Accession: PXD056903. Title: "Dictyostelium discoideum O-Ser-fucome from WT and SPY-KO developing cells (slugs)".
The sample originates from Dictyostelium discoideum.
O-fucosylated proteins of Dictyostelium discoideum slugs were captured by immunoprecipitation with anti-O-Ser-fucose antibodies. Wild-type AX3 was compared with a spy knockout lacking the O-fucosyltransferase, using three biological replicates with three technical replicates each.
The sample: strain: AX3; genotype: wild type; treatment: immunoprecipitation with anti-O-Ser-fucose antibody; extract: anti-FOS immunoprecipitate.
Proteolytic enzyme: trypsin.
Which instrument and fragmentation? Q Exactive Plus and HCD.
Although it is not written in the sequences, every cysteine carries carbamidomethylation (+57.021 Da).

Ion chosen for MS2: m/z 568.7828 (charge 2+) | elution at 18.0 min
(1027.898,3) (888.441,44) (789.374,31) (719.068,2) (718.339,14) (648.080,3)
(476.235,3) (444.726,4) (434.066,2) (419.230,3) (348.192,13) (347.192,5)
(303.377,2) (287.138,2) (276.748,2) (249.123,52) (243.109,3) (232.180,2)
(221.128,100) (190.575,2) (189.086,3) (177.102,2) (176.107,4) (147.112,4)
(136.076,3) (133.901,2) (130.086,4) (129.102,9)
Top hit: TFVANQEAEK
How sure: almost certain
Modifications: none | Chemical formula: C49H77N13O18 | Calculated monoisotopic mass: 1135.5510 Da | Explained intensity: 89% | Cleavages seen: 6 of 9 | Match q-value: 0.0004 | Source protein: Calreticulin (crtA, Q23858) | Protein positions: 347-356 | Observed mass: 1135.551 Da
Peak identities: 147.11 y_1 | 347.19 y_3 | 476.24 y_4 | 718.34 y_6 | 789.37 y_7 | 888.44 y_8 | 444.73 y_8^2 | 249.12 b_2 | 348.19 b_3 | 419.23 b_4 | 129.10 y_1-18 | 130.09 y_1-17 | 221.13 a_2 | 243.11 int. NQ